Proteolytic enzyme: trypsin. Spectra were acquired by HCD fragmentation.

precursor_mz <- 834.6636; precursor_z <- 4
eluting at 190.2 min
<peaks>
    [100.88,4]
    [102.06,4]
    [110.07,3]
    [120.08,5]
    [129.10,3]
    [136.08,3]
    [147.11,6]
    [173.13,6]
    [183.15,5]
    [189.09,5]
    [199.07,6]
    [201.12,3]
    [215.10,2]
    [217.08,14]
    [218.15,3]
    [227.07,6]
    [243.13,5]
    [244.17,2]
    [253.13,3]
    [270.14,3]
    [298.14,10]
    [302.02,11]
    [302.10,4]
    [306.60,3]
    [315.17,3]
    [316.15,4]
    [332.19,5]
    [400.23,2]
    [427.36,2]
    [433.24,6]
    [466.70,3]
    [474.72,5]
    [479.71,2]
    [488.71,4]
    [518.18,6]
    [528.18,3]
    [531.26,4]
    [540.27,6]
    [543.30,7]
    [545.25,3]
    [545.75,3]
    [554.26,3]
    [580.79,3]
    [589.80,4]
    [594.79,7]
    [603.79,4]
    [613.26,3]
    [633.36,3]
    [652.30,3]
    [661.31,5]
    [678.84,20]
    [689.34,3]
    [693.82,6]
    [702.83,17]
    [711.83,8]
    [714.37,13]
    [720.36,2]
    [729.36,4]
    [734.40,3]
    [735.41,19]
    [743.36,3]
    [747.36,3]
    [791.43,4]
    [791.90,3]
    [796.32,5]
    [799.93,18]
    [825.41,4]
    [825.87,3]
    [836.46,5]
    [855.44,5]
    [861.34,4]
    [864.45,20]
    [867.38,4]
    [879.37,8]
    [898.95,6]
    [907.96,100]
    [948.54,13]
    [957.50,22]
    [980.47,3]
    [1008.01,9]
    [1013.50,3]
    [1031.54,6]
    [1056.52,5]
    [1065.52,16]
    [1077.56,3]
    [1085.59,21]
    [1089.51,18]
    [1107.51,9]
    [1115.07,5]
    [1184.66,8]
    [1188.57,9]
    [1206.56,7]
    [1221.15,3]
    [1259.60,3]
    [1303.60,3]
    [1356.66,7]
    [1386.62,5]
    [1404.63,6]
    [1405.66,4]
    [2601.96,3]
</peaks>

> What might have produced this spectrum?
EDGPM(+15.99)IHTPLVDTVSEEGDIVHLTTSITNAK
Confidence: very high

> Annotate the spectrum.
102.06 is a1 | 110.07 is imm. H | 129.10 is y1-H2O | 147.11 is y1 | 189.09 is TS internal | 201.12 is y2-NH3 | 215.10 is VD internal | 217.08 is a2 | 218.15 is y2 | 227.07 is b2-H2O | 298.14 is VDT-H2O internal | 302.10 is b3 | 315.17 is y3-NH3 | 316.15 is VDT internal | 332.19 is y3 | 433.24 is y4 | 488.71 is b9-H2O++ | 528.18 is b5-H2O | 543.30 is y10++ | 545.25 is b10-H2O++ | 545.75 is b10-H2O++ 13C | 554.26 is b10++ | 594.79 is b11-H2O++ | 603.79 is b11++ | 633.36 is y6 | 652.30 is b12-H2O++ | 661.31 is b12++ | 702.83 is b13-H2O++ | 711.83 is b13++ | 734.40 is y7 | 735.41 is y14++ | 796.32 is b7 | 799.93 is y15++ | 855.44 is y16-H2O++ | 864.45 is y16++ | 879.37 is b8-H2O | 898.95 is y17-H2O++ | 907.96 is y17++ | 948.54 is y9 | 957.50 is y18++ | 1008.01 is y19++ | 1056.52 is y20-H2O++ | 1065.52 is y20++ | 1085.59 is y10 | 1089.51 is b10-H2O | 1107.51 is b10 | 1115.07 is y21++ | 1184.66 is y11 | 1188.57 is b11-H2O | 1206.56 is b11 | 1303.60 is b12-H2O | 1404.63 is b13-H2O

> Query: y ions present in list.
y1, y2, y3, y4, y6, y7, y9, y10, y11, y14, y15, y16, y17, y18, y19, y20 and y21.

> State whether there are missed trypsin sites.
Missed sites: 0.